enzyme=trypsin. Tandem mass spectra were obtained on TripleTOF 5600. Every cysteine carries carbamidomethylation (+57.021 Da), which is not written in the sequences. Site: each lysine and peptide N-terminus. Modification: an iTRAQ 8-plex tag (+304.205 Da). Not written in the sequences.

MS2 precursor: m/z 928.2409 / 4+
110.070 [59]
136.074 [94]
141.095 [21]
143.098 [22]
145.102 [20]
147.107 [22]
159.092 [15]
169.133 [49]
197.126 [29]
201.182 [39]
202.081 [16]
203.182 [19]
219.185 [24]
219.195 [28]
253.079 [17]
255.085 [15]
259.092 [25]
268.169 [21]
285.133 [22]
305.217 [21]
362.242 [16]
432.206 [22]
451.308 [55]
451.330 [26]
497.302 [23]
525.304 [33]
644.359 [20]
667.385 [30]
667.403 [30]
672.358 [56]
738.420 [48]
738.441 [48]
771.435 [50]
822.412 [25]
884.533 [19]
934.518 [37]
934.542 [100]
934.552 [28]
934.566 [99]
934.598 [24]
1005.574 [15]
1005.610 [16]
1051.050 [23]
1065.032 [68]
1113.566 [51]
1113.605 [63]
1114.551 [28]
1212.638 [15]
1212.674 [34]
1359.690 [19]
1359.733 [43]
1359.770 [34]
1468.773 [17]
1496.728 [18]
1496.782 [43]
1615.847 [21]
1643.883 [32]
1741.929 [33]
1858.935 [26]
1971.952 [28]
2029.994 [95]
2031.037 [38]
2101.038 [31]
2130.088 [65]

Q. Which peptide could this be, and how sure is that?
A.
1. GYFVLNDVFHFVDDGVVYSNLAPVASEK | 99%

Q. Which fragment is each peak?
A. b15 at 2029.994, imm(Y) at 136.074, b16(2+) at 1065.032, b7 at 1113.605, imm(H) at 110.070, b3 at 672.358, b4 at 771.435, y4 at 738.420, b9 at 1359.733, b10 at 1496.782, b8 at 1212.674, b2 at 525.304, b11 at 1643.883, y3 at 667.385, y6 at 934.552, b17(2+) at 1114.551, a2 at 497.302, int. FHF at 432.206, a11 at 1615.847, a3 at 644.359, b5 at 884.533, y7 at 1005.574